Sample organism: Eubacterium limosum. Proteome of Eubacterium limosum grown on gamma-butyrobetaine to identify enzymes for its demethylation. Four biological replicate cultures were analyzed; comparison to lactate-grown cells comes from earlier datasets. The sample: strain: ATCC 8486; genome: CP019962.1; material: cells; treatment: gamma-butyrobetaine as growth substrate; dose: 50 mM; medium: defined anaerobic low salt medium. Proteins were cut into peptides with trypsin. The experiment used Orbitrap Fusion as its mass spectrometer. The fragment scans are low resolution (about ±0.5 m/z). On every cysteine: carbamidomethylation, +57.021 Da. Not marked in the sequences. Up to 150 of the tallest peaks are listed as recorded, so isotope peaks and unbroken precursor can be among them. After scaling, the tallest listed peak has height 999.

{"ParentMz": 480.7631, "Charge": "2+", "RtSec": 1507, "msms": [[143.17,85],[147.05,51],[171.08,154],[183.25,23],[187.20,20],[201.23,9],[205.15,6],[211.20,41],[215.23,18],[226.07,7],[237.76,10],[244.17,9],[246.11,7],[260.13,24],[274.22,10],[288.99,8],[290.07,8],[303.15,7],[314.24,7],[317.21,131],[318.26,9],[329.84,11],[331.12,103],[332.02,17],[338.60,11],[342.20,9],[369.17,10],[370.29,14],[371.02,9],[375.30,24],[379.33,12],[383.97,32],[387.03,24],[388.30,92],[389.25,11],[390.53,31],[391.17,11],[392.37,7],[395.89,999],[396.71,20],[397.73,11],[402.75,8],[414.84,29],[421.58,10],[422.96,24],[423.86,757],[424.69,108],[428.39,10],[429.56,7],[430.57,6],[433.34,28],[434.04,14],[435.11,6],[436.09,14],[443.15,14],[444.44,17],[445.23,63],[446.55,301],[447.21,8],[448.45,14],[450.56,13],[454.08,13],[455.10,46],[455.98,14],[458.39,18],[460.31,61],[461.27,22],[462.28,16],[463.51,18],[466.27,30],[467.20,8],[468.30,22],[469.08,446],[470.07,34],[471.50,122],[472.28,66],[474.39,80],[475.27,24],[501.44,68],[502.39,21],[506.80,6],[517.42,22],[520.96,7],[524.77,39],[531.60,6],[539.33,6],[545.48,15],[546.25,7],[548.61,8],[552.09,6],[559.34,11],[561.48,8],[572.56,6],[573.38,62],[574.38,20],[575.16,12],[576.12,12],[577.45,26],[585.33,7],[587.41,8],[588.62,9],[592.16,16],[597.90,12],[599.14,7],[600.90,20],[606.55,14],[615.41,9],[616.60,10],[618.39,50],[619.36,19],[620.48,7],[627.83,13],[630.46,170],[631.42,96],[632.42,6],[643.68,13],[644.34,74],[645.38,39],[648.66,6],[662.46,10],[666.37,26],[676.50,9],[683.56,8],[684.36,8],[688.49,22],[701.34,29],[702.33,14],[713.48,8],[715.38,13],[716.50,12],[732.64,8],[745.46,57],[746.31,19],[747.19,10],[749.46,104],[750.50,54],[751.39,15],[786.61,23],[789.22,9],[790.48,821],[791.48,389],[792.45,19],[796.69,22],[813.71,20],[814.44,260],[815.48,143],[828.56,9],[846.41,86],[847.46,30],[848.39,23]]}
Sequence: AVCELAGIK 0.99
Mods: only the fixed ones
Elemental formula: C41H73N11O13S
Calculated mass: 959.5110 Da
Backbone bonds with an ion: 7 of 8
Species: Eubacterium limosum
Neutral mass: 959.512 Da
Order not shown by the fragments: A1-V2
Fragment annotation: y1 +K at 147.05, y2 +I at 260.13, y3 +G at 317.21, y4 +A at 388.30, y5 +L at 501.44, y6 +E at 630.46, y7 +C at 790.48, y7++ at 395.89, b2 +AV at 171.08, b3 +C at 331.12, b4 +E at 460.31, b5 +L at 573.38, b6 +A at 644.34, b7 +G at 701.34, b8 +I at 814.44, a2 at 143.17, y4 isotope at 389.25, b4 isotope at 461.27, y5 isotope at 502.39, b5 isotope at 574.38, b6 isotope at 645.38, b7 isotope at 702.33, y7 isotope at 791.48, b8 isotope at 815.48